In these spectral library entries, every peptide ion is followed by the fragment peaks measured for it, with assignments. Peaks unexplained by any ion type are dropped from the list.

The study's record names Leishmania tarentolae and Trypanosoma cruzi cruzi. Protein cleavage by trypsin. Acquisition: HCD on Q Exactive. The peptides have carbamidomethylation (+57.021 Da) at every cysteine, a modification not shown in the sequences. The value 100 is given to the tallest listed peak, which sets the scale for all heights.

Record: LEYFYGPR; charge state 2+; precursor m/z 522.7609
<pre>
84.045 | 4 immonium E-H2O
86.097 | 100 immonium L/I
102.055 | 9 immonium E
112.087 | 2 immonium R-NH3
120.081 | 10 immonium F
136.076 | 25 immonium Y
158.092 | 2 y1-NH3+
175.118 | 5 y1+
215.139 | 40 a2+
243.134 | 29 b2+
255.145 | 3 y2-NH3+
272.171 | 2 y2+
283.144 | 7 int. YF-CO
311.140 | 3 int. YF
312.167 | 4 y3-NH3+
329.193 | 10 y3+
406.199 | 2 b3+
475.229 | 2 y4-NH3+
492.256 | 17 y4+
639.323 | 15 y5+
802.388 | 35 y6+
913.419 | 2 y7-H2O+
931.430 | 10 y7+
</pre>
Confidence: 99%